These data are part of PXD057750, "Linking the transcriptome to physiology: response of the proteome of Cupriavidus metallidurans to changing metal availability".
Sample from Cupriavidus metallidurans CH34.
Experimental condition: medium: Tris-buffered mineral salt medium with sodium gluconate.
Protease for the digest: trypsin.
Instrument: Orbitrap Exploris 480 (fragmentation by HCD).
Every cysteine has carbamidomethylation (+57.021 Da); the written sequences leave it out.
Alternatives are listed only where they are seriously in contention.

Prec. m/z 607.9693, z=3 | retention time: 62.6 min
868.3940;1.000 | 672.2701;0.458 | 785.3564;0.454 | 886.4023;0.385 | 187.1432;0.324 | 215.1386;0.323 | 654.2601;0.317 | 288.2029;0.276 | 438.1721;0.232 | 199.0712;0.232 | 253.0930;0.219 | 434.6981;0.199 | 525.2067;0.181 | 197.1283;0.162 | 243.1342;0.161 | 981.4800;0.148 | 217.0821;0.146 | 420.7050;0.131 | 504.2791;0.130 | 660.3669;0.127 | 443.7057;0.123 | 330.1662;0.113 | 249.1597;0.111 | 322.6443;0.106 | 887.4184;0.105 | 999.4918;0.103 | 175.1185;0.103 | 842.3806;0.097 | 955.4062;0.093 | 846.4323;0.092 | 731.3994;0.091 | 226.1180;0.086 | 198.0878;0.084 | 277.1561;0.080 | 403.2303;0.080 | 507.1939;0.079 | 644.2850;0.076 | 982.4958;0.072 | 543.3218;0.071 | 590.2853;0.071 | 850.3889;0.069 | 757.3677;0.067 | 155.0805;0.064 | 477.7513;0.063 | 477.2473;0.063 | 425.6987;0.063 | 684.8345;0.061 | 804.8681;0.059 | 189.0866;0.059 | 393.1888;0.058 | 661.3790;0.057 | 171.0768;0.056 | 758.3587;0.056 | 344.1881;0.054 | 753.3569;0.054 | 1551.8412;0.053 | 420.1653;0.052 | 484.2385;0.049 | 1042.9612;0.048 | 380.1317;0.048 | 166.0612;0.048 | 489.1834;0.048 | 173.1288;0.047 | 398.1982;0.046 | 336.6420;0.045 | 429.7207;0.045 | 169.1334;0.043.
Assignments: 175.12 (y1) | 249.16 (a2) | 277.16 (b2) | 288.20 (y2) | 403.23 (y3) | 504.28 (y4) | 660.37 (y6) | 731.40 (y7) | 846.43 (y8)
ID: LYPAGATTNSDAGVTDIR 0.90
Precursor mass error: -2.4 ppm; Cleavages seen: 8 of 17; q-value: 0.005; From protein: Dihydroorotase (pyrC, Q1LRD4); Residues: 101-118; Organism: Cupriavidus metallidurans; Neutral mass: 1820.886 Da; Order not fixed by the main ion series: L1-Y2, P3-S10, G13-V14